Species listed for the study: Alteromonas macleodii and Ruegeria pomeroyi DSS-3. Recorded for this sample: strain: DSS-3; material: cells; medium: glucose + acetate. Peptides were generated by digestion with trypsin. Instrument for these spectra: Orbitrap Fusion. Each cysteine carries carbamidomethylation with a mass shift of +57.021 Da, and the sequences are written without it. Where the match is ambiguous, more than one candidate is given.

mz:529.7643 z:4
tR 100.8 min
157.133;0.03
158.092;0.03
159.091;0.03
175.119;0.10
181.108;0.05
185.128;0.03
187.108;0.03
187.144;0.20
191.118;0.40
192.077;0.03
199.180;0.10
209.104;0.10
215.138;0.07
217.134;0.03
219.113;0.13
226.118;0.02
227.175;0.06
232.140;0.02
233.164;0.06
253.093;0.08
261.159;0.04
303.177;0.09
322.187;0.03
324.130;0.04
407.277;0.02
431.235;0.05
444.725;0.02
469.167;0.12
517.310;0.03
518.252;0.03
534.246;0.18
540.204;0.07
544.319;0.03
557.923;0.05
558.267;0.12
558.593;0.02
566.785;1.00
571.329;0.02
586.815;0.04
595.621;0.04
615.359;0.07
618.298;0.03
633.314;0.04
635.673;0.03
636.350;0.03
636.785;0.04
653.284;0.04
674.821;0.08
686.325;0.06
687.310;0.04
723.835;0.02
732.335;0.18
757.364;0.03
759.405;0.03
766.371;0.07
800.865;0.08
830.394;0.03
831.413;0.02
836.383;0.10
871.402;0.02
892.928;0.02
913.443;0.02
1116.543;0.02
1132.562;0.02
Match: AFLLAHDTDPFNRWEAGR, secure, 99%
Modified residues: none
Elemental formula: C96H138N28O27
Calculated monoisotopic mass: 2115.0286 Da
Measured neutral mass: 2115.028 Da
Residues whose order the peaks leave open: A1-F2, T8-D9, P10-F11, N12-R13, W14-E15
Fragment matches:
- y1, 175.12
- y2, 232.14
- y3, 303.18
- y5, 618.30
- y7^2, 444.73
- y9, 1132.56
- y9^2, 566.79
- y11^2, 674.82
- y12^2, 732.34
- y13^2, 800.87
- y13^3, 534.25
- y14^2, 836.38
- y14^3, 557.92
- y15^2, 892.93
- y15^3, 595.62
- y16^3, 633.31
- b2, 219.11
- y1-NH3, 158.09
- y9-NH3^2, 558.27
- a2, 191.12
- int(LA-CO), 157.13
- int(AH-CO), 181.11
- int(LA), 185.13
- int(LL-CO), 199.18
- int(AH), 209.10
- int(LL), 227.18
- int(FL-CO), 233.16
- int(HD), 253.09
- int(FL), 261.16
- int(LAH), 322.19
- int(AHD), 324.13
- int(HDTD), 469.17
- int(PFNRWE), 830.39
- W immonium, 159.09